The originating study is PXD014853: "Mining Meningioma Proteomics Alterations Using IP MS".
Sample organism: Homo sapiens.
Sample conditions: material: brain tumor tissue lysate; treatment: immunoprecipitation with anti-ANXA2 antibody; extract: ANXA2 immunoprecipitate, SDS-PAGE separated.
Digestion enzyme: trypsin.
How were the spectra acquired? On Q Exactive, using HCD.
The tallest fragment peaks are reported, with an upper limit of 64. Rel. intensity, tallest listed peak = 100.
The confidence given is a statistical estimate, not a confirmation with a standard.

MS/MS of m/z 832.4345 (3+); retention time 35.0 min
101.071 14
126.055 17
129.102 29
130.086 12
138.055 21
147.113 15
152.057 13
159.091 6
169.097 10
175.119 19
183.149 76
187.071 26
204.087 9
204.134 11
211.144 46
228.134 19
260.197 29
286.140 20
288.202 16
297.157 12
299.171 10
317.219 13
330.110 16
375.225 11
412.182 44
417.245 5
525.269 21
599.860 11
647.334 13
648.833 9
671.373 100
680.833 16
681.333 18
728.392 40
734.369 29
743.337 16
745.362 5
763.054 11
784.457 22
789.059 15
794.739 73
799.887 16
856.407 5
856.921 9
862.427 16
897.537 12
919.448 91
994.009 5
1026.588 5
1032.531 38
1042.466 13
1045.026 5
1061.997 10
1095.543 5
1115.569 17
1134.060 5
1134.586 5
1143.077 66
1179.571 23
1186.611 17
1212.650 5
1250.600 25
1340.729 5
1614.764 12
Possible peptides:
* LPPTTTC(cam)QQQKE(cam)ELLPAQDIK - likely
* LPPTTTC(cam)QQQKEE(cam)LLPAQDIK - long shot
These differ only in where the modification sits.
Fragment ions, assuming the first: 101.071 is immonium Q, 129.102 is y(1)-H2O, 130.086 is y(1)-NH3, 147.113 is y(1), 183.149 is a(2), 211.144 is b(2), 260.197 is y(2), 297.157 is PAQ internal, 375.225 is y(3), 412.182 is PAQD internal, 525.269 is PAQDI internal, 671.373 is y(6), 784.457 is y(7), 794.739 is y(20)+++, 897.537 is y(8), 1026.588 is y(9), 1143.077 is y(19)++, 1212.650 is y(10)